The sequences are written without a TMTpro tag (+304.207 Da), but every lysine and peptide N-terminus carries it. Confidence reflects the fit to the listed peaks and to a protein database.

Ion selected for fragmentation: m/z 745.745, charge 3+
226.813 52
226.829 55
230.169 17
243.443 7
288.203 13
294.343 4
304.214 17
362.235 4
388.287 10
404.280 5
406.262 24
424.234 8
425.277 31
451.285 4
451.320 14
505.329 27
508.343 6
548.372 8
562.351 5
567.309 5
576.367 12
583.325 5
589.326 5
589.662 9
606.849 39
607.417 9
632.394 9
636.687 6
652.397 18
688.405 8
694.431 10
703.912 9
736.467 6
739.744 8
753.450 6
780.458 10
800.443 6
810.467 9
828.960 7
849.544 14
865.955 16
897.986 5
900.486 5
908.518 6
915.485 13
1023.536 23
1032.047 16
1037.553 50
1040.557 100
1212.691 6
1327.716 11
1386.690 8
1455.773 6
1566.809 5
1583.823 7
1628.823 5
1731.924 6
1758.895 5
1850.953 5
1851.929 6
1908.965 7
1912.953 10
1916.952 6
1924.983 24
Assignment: TVFQQDFTDIEKR (high)
Modified residues: only the fixed ones; Formula: C88[13C]14H161N21[15N]4O30; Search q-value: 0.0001; Order not fixed by the main ion series: F7-D9, K12-R13
Fragment matches:
304.214: y2^2+
406.262: b1
425.277: y4^2+
505.329: b2
606.849: y7^2+
607.417: y2
652.397: b3
736.467: y3
739.744: parent-H2O^3+
780.458: b4
849.544: y4
865.955: y11^2+
908.518: b5
915.485: y12^2+
1023.536: b6
1212.691: y7
1327.716: y8
1386.690: b9
1455.773: y9
1566.809: y10-NH3
1583.823: y10
1628.823: b11

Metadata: Digestion was done with trypsin. Mass spectrometer used: Orbitrap Fusion Lumos.